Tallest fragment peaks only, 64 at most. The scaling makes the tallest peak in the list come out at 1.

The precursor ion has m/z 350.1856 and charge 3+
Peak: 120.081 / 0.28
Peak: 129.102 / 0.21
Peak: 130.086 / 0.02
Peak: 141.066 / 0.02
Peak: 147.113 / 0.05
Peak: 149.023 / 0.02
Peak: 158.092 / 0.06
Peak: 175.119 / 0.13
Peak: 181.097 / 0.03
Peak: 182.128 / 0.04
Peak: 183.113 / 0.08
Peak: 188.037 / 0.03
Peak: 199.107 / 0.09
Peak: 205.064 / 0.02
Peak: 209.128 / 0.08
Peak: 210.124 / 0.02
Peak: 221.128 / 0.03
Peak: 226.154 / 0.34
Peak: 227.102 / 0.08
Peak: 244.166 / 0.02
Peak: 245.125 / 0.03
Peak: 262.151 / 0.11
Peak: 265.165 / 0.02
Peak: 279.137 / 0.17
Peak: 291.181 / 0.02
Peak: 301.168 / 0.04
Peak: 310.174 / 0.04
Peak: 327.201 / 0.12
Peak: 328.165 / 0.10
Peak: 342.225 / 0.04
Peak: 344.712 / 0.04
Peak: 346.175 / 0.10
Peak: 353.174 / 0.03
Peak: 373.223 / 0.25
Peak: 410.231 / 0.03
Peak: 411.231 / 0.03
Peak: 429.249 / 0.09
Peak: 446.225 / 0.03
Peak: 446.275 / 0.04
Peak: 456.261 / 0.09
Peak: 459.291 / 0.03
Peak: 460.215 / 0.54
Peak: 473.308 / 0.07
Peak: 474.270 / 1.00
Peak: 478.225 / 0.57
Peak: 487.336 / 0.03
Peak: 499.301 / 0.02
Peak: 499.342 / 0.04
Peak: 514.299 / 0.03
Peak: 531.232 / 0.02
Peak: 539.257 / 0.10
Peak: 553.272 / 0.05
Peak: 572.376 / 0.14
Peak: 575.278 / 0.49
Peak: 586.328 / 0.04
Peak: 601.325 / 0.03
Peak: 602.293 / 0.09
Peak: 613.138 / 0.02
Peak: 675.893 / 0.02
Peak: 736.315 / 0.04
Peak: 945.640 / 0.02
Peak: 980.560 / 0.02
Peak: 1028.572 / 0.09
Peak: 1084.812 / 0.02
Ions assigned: 175.12 (y1), 262.15 (y2), 478.23 (y4), 575.28 (y5), 226.15 (b2), 327.20 (b3), 474.27 (b4), 158.09 (y1-17), 245.13 (y2-17), 460.22 (y4-18), 279.14 (y5-18^2), 209.13 (b2-17), 310.17 (b3-17), 456.26 (b4-18), 446.28 (a4), 181.10 (internal PT-18), 199.11 (internal PT), 227.10 (internal PE), 328.17 (internal PTF-18), 346.18 (internal PTF), 120.08 (F immonium)
Match: KPTFPESSR, 0.99
Elemental formula: C46H73N13O15
Share of listed intensity explained: 68%
Bonds covered: 6 of 8
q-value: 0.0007
Residues whose order the peaks leave open: K1-P2, E6-S7

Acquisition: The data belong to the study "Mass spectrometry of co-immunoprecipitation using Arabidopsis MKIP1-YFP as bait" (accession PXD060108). The origin of the sample is Arabidopsis thaliana. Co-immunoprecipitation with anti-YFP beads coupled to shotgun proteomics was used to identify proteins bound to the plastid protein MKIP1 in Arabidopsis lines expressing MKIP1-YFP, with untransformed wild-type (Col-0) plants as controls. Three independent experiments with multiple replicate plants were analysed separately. Soluble leaf proteins immunoprecipitated with anti-YFP µMACS beads; TCA precipitation, microwave trypsin digestion, optional Phoenix cleanup; nanoAcquity C18 90-min gradient, Q Exactive DDA top12 HCD; MaxQuant. Sample conditions: strain: Col-0; extract: anti-YFP co-immunoprecipitate. The peptides come from proteins digested with trypsin. Mass spectrometer: Q Exactive. Fragment m/z values are singly charged equivalents where a charge could be assigned, and as recorded otherwise.